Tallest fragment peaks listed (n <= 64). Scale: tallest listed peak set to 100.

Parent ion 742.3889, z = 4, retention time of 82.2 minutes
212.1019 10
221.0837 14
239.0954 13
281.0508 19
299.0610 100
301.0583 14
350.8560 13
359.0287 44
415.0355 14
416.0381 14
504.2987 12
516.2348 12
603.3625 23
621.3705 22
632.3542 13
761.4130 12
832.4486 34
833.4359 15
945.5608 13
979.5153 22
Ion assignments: 504.2987 is b5-H2O, 603.3625 is b6-H2O, 621.3705 is b6, 632.3542 is y6, 761.4130 is y7, 832.4486 is y8, 945.5608 is b9, 979.5153 is y9
Candidates:
#1 LAHVTVPNLYQDAFFSALFAEDSLVAK: weak, 60%

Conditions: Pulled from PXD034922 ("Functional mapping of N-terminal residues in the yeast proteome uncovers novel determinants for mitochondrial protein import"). The biological source of the sample is Saccharomyces cerevisiae. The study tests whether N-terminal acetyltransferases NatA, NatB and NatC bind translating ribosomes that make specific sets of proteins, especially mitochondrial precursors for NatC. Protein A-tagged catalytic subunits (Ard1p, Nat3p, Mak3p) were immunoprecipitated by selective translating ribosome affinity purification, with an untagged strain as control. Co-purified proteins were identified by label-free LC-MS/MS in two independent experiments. Recorded for this sample: strain: BY4741; material: cells; genotype: ARD1-protein A tagged; treatment: bait Ard1p (NatA); extract: IgG affinity purification of translating ribosomes (sel-TRAP). Protein cleavage by trypsin. Spectra from Q Exactive, fragmentation method HCD.